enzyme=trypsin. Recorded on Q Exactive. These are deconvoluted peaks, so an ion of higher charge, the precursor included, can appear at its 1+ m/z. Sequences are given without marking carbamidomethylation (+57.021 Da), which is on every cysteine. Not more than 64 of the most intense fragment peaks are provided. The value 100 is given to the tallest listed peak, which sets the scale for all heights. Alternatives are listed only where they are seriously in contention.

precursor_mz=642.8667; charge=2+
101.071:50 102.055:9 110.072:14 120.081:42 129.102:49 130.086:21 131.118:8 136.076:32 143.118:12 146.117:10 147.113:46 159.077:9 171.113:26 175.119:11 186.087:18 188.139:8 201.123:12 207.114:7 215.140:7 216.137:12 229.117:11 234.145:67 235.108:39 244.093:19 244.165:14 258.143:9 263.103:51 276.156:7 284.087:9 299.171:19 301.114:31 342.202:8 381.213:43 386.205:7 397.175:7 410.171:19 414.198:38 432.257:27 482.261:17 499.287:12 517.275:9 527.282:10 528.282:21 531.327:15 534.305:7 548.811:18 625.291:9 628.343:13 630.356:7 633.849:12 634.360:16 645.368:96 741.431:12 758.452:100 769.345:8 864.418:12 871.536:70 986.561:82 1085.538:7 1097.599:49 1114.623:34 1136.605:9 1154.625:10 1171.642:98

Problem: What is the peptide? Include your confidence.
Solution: LGQDLINVREK 99%

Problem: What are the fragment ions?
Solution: 147.113 (y(1)), 276.156 (y(2)), 432.257 (y(3)), 531.327 (y(4)), 645.368 (y(5)), 758.452 (y(6)), 871.536 (y(7)), 986.561 (y(8)), 1114.623 (y(9)), 1171.642 (y(10)), 171.113 (b(2)), 299.171 (b(3)), 414.198 (b(4)), 527.282 (b(5)), 129.102 (y(1)-H2O), 130.086 (y(1)-NH3), 258.143 (y(2)-H2O), 628.343 (y(5)-NH3), 741.431 (y(6)-NH3), 1097.599 (y(9)-NH3), 548.811 (y(9)-H2O²⁺), 1154.625 (y(10)-NH3), 397.175 (b(4)-NH3), 143.118 (a(2)), 386.205 (a(4)), 499.287 (a(5)), 634.360 (precursor-NH3²⁺), 186.087 (internal GQ), 201.123 (internal DL-CO), 229.117 (internal DL), 244.093 (internal QD), 301.114 (internal GQD), 342.202 (internal DLI), 101.071 (imm(Q)), 102.055 (imm(E))

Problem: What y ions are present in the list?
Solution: y1, y2, y3, y4, y5, y6, y7, y8, y9 and y10.

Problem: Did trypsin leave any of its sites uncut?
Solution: Missed cleavage count: 1; located after R9.

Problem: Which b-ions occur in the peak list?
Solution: b2, b3, b4 and b5.

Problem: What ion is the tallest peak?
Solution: m/z 758.452 corresponds to y(6), i.e. the last 6 residues (INVREK), charge 1+.